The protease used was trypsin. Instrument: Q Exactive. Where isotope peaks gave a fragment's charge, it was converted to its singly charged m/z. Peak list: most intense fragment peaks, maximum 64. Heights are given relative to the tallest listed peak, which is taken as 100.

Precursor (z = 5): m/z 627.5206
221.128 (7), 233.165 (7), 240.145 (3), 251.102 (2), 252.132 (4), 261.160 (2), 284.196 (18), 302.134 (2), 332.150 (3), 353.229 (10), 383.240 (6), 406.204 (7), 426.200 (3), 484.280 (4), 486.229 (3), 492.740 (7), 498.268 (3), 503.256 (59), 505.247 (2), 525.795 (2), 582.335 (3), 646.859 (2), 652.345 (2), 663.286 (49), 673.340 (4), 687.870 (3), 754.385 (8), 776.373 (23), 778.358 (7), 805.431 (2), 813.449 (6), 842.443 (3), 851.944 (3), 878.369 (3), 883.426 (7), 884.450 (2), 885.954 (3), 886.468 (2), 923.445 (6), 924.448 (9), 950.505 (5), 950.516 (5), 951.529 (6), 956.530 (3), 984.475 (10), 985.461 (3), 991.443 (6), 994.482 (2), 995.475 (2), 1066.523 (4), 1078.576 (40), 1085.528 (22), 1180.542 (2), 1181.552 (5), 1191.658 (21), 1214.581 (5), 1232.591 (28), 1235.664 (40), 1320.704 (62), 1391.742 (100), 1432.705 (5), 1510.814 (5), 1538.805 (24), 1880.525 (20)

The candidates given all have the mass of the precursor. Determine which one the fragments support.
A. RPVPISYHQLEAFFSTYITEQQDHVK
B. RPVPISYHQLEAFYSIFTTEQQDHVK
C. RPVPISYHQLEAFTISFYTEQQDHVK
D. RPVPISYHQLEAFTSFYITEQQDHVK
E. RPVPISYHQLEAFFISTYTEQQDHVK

Answer: B, RPVPISYHQLEAFYSIFTTEQQDHVK. b and y ion matches: 15 for A, 18 for B, 15 for C, 15 for D and 15 for E.

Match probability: 99%
Fragment matches:
233.165 internal IF-CO
251.102 internal SY
252.132 y6+++
261.160 internal IF
353.229 b3
383.240 y3
492.740 y8++
498.268 y4
652.345 b11-NH3++
673.340 y11++
754.385 y6
842.443 b14-H2O++
883.426 y7
885.954 b15-H2O++
950.516 b8
984.475 y8
1078.576 b9
1085.528 y9
1191.658 b10
1214.581 y10-H2O
1232.591 y10
1320.704 b11
1391.742 b12
1432.705 y12
1510.814 a13
1538.805 b13